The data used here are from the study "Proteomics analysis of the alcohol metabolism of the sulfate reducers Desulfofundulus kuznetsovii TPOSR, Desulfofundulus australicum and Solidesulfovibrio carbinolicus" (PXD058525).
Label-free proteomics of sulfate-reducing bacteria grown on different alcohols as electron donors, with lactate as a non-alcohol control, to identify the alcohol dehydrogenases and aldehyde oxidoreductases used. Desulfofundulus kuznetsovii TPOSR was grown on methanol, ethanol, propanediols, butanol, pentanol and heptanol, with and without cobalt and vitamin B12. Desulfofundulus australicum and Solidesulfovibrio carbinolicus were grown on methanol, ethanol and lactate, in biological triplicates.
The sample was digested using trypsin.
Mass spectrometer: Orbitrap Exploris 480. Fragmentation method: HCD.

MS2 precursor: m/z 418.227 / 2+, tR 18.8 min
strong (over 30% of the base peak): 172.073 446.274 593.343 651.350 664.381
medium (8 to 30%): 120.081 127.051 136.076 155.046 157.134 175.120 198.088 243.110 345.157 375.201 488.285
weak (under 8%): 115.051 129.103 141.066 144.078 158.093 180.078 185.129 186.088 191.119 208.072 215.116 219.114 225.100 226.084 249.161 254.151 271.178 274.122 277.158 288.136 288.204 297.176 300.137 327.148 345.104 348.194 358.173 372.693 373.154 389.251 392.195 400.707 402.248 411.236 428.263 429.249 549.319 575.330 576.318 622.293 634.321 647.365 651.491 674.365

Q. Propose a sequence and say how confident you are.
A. GNAFGTLR - almost certain

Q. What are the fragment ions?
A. {"175.120": "y1", "288.204": "y2", "389.251": "y3", "446.274": "y4", "593.343": "y5", "297.176": "y5(2+)", "664.381": "y6", "172.073": "b2", "243.110": "b3", "158.093": "y1-17", "271.178": "y2-17", "428.263": "y4-18", "429.249": "y4-17", "575.330": "y5-18", "576.318": "y5-17", "155.046": "b2-17", "225.100": "b3-18", "226.084": "b3-17", "373.154": "b4-17", "144.078": "a2", "215.116": "a3", "186.088": "NA internal", "191.119": "AF-28 internal", "219.114": "AF internal", "120.081": "imm F"}
Apparently also in the isolation window: AIYLAER, charge 2, m/z 418.24; its peaks: b2 185.129, b3 348.194, y3 375.201, y4 488.285, y5 651.350